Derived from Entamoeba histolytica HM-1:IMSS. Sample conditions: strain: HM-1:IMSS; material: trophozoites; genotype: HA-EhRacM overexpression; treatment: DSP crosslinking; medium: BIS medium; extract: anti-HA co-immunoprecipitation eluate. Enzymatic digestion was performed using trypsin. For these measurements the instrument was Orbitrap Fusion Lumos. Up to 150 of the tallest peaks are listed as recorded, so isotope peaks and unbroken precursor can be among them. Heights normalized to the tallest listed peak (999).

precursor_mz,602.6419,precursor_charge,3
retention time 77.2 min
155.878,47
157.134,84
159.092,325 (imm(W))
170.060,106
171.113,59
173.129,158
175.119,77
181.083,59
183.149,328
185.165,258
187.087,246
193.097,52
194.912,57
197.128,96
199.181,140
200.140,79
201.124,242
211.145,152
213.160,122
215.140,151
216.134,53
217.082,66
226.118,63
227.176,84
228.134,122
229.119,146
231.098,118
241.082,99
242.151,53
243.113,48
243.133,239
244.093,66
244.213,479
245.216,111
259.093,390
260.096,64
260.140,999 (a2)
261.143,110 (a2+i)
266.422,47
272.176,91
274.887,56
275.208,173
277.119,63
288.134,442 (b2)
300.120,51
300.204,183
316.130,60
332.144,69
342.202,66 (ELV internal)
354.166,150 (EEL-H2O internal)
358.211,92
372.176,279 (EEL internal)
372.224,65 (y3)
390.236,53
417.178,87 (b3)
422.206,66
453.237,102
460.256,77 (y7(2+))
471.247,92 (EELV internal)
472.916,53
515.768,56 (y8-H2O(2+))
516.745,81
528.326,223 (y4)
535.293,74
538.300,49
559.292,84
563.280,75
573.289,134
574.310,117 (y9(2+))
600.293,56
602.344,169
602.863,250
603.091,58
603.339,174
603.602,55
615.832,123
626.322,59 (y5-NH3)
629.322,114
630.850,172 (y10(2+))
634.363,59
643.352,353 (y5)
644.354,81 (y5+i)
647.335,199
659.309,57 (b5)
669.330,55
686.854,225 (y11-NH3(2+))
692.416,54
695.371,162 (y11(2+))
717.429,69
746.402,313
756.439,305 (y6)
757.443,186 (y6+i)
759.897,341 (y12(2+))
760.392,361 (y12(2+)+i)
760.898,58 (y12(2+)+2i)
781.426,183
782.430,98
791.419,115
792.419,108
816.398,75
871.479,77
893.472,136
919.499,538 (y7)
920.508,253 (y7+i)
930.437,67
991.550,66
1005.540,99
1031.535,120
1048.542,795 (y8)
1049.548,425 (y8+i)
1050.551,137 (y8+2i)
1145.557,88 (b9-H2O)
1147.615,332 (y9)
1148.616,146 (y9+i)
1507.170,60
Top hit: TWEELVEYIDRPQK
Chance of being right: 0.99
Other possibilities: none close
Mods: none | Elemental formula: C82H124N20O26 | Mass error: +2.4 ppm | Intensity explained: 47% | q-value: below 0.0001 | Species: Entamoeba histolytica | Order not shown by the fragments: T1-W2, P12-K14